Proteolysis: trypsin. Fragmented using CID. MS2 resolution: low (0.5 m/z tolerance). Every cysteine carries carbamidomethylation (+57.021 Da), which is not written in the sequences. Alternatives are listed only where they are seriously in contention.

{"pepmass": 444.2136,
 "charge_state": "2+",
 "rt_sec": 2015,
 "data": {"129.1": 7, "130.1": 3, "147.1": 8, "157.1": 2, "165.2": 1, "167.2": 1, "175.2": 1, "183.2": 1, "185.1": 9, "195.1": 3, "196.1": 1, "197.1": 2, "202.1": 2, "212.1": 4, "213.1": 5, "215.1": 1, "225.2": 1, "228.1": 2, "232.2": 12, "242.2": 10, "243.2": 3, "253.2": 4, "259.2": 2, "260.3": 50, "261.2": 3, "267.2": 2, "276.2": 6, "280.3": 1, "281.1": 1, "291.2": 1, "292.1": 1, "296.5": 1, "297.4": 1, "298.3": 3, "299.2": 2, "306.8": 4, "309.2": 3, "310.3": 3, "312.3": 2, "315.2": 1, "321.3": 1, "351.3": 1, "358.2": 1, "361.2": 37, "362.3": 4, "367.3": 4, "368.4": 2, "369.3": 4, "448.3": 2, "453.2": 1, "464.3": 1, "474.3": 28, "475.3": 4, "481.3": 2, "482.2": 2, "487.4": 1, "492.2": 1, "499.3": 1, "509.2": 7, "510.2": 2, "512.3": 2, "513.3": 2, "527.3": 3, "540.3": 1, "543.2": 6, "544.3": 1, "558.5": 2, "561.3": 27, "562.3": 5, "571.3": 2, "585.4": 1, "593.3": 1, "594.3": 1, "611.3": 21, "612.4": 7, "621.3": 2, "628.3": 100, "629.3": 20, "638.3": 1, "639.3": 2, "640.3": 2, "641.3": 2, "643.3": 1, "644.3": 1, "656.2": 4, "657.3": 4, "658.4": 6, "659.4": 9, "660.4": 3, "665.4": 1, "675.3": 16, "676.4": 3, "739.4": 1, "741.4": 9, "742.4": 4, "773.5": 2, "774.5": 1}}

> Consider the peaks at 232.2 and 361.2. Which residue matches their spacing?
The gap is 129.0, which matches glutamate (E), residue mass 129.0.

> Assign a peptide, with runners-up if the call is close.
DPNSIEGR
ID confidence: 0.99

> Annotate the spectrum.
mz,ion
157.1,y1-18
185.1,a2
195.1,b2-18
213.1,b2
232.2,y2
309.2,b3-18
361.2,y3
362.3,y3 isotope
474.3,y4
475.3,y4 isotope
509.2,b5-18
527.3,b5
543.2,y5-18
561.3,y5
562.3,y5 isotope
628.3,a6
656.2,b6
658.4,y6-17
675.3,y6
676.4,y6 isotope

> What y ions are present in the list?
y2, y3, y4, y5 and y6.